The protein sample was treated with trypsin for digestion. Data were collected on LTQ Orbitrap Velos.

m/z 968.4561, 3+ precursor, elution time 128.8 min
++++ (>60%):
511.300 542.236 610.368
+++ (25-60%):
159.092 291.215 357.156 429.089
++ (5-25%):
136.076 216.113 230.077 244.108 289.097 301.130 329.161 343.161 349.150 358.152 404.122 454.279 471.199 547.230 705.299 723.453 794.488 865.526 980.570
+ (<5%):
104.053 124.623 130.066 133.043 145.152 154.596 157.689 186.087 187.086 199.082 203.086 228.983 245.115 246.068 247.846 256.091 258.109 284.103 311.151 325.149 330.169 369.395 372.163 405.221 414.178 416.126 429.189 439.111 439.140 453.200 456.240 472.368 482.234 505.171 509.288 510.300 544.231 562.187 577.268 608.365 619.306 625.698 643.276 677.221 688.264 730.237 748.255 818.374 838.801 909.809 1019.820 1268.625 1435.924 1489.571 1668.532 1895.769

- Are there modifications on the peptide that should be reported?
  Yes. Present: acetylation on the N-terminus, carbamidomethylation on C16 and an iTRAQ 4-plex tag on K25.

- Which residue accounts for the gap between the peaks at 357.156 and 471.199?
  The distance between the peaks is 114.043, which fits the residue mass of asparagine (N), 114.043.

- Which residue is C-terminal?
  K (lysine).

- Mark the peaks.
  104.053 (imm(M)), 133.043 (imm(C(cam))), 136.076 (imm(Y)), 159.092 (imm(W)), 186.087 (NA internal), 203.086 (MA internal), 216.113 (GW-CO internal), 230.077 (DN internal), 244.108 (GW internal), 258.109 (DAA internal), 289.097 (C[Carbamidomethyl]Q internal), 291.215 (y1+), 301.130 (WN internal), 329.161 (a3+), 343.161 (IDN internal), 349.150 (NAY internal), 357.156 (b3+), 358.152 (GWN internal), 404.122 (C[Carbamidomethyl]QD internal), 429.189 (GWNA internal), 454.279 (y2+), 471.199 (b4+), 505.171 (TC[Carbamidomethyl]QD internal), 511.300 (y3+), 542.236 (b5+), 610.368 (y4+), 705.299 (b6+), 723.453 (y5+), 794.488 (y6+), 865.526 (y7+)

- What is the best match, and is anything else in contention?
  [Acetyl]-AGWNAYIDNLMADGTC[Carbamidomethyl]QDAAIVGYK[iTRAQ4plex] (very strong, 99%)